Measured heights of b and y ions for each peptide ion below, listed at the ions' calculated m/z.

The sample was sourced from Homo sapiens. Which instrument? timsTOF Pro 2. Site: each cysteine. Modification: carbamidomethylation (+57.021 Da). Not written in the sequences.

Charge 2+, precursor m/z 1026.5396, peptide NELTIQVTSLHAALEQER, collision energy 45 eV
244.093	491 [b2]
357.177	966 [b3]
561.263	786 [y4]
571.309	999 [b5]
674.347	229 [y5]
745.384	557 [y6]
798.436	557 [b7]
816.421	229 [y7]
899.483	491 [b8]
953.480	377 [y8]
1066.564	377 [y9]
1153.596	802 [y10]

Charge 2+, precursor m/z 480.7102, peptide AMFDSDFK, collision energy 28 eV
294.181	351 [y2]
409.208	270 [y3]
496.240	180 [y4]
611.267	504 [y5]
758.336	999 [y6]
889.376	99 [y7]

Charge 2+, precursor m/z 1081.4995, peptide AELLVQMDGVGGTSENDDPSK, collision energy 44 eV
314.171	189 [b3]
331.198	773 [y3]
427.255	999 [b4]
526.324	773 [b5]
654.382	942 [b6]
785.423	189 [b7]
900.450	811 [b8]
992.417	886 [y9]
1056.539	189 [b10]
1106.460	434 [y11]
1262.550	452 [y13]